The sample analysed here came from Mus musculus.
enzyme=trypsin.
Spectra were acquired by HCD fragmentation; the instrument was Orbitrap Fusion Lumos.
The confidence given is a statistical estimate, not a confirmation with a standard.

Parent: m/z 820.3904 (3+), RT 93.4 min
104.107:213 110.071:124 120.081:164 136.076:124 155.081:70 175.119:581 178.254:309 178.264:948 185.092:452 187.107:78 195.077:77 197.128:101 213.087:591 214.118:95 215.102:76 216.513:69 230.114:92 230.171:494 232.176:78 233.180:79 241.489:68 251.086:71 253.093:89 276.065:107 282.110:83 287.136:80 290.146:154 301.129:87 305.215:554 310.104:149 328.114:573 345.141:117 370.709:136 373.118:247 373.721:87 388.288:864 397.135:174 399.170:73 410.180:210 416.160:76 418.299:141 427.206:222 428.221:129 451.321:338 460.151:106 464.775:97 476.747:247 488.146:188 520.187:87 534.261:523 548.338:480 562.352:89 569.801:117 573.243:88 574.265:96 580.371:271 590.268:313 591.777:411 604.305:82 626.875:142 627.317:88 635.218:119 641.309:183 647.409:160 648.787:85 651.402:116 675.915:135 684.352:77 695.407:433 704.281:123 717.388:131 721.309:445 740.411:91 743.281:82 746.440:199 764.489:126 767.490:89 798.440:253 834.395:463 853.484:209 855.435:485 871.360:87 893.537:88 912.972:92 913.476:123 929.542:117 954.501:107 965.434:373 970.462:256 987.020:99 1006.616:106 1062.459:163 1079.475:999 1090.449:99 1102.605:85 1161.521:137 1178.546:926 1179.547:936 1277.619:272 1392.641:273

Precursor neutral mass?
Multiplying (m/z − 1.00728) by 3 gives a neutral mass of 2458.149 Da.

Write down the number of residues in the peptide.
17 amino acid residues.

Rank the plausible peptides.
DPDC[Carbamidomethyl]FK[TMTpro]DVVNMLMYHDR
Posterior probability: 99%

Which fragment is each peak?
y1 175.119
y2 290.146
y3 427.206
y4 590.268
y5 721.309
y6 834.395
y7 965.434
y8 1079.475
y9 1178.546
y10 1277.619
y11 1392.641
y12²⁺ 912.972
b2 213.087
b3 328.114
b4 488.146
b5 635.218
b6²⁺ 534.261
b7²⁺ 591.777
b8²⁺ 641.309
y3-NH3 410.180
y4-NH3 573.243
y5-NH3 704.281
y8-NH3 1062.459
y9-NH3 1161.521
b2-H2O 195.077
b3-H2O 310.104
a2 185.092
a4 460.151
internal DV-CO 187.107
internal VN 214.118
internal DV 215.102
internal HD 253.093
internal DC[Carbamidomethyl] 276.065
internal YH 301.129
internal PDC[Carbamidomethyl] 373.118
internal YHD 416.160
internal PDC[Carbamidomethyl]F 520.187
internal K[TMTpro]D 548.338
internal K[TMTpro]DV 647.409
internal FK[TMTpro]D 695.407
internal C[Carbamidomethyl]FK[TMTpro] 740.411
internal DC[Carbamidomethyl]FK[TMTpro] 855.435
imm H 110.071
imm F 120.081
imm Y 136.076
whole tag 305.215
y12²⁺ iso1 913.476
y9 iso1 1179.547

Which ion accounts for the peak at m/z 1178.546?
It is y9 at m/z 1178.546: the last 9 residues (VNMLMYHDR), charge 1+.

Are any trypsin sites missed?
The number of missed sites is 1: after K6.

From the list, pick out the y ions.
y1, y2, y3, y4, y5, y6, y7, y8, y9, y10, y11 and y12.

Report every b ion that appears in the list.
b2, b3, b4, b5, b6, b7 and b8.